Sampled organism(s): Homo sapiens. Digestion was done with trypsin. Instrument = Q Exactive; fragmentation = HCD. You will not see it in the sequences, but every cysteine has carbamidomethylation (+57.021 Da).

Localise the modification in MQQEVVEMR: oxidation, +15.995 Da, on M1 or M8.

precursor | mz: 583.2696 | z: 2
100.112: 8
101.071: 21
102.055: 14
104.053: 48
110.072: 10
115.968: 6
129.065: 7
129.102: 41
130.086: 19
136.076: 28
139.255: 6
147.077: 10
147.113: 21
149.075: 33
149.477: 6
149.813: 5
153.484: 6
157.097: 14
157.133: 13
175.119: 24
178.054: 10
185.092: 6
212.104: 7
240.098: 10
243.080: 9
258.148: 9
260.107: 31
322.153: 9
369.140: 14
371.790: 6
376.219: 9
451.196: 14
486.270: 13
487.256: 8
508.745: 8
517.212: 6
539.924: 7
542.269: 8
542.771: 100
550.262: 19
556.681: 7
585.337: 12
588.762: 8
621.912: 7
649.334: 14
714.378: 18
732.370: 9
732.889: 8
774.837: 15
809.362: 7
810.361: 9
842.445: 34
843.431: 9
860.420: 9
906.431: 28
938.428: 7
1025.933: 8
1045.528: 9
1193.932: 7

Putting the modification on M8 matches b2 at 260.107, y4 at 550.262 and y7 at 906.431; putting it on M1 does not. The location is M8: MQQEVVEM[Oxidation]R.

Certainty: 99%
Matched peaks: 101.071: Q immonium | 102.055: E immonium | 104.053: M immonium | 175.119: y1 | 243.080: b2-NH3 | 260.107: b2 | 322.153: y2 | 451.196: y3 | 486.270: y4-CH4SO | 508.745: y8-H2O++ | 517.212: b4 | 550.262: y4 | 585.337: y5-CH4SO | 649.334: y5 | 714.378: y6-CH4SO | 906.431: y7